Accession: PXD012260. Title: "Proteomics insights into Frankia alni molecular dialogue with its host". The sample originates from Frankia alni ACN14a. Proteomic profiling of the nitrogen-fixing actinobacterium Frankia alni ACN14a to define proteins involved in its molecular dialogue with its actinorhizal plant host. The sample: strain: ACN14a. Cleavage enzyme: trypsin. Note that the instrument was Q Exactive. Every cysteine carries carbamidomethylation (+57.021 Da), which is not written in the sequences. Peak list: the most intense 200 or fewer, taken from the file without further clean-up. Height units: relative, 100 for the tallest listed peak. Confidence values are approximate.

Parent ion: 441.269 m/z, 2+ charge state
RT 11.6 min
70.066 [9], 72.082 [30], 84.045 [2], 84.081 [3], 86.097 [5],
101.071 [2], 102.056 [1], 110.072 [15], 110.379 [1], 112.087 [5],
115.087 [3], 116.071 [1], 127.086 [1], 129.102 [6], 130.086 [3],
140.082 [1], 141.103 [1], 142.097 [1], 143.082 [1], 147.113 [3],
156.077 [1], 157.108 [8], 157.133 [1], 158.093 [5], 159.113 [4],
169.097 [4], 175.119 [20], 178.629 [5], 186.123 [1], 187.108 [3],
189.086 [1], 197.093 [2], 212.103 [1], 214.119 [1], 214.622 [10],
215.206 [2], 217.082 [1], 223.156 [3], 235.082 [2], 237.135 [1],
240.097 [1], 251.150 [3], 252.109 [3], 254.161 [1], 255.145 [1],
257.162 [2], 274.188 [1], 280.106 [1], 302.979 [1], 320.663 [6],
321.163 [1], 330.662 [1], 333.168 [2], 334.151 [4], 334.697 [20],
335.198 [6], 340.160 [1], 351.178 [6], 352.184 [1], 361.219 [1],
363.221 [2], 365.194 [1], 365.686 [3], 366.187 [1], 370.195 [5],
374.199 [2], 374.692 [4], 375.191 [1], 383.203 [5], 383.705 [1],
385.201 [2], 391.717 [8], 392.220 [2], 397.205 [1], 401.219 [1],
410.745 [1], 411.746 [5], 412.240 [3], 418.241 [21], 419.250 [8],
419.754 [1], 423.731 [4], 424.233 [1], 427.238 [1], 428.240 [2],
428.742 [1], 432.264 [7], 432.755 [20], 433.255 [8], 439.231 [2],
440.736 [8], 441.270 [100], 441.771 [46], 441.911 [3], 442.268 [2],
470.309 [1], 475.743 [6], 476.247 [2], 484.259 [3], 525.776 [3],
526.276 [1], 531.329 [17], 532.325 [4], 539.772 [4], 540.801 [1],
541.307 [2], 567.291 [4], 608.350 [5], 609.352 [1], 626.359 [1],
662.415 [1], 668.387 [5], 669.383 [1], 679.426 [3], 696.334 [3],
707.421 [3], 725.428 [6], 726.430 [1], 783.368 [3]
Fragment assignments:
y1: 175.119
y2: 274.188
y4: 470.309
y7: 725.428
y7++: 363.221
b2: 254.161
b5++: 255.145
b6: 608.350
b7: 707.421
y1-H2O: 157.108
y1-NH3: 158.093
y2-NH3: 257.162
b2-NH3: 237.135
a7: 679.426
precursor-H2O++: 432.264
precursor-NH3++: 432.755
precursor++: 441.270
imm(P): 70.066
imm(V): 72.082
imm(R-NH3): 112.087
precursor-NH3++ isotope: 433.255
precursor++ isotope: 441.771
precursor++ 2nd isotope: 442.268
b6 isotope: 609.352
y7 isotope: 726.430
Proposed peptides:
1. RPGTPVVR, probability 98%
PTMs: none; Matched intensity: 49%; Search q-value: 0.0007; Source protein: Uncharacterized protein (FRAAL2404, Q0RN40); Protein positions: 198-205; Order not fixed by the main ion series: G3-T4
Probable co-eluting peptide: VNHLGSVR (2+, m/z 441.25): b2 214.119, b3 351.178, y3 361.219, y4 418.241, y5 531.329, y6 668.387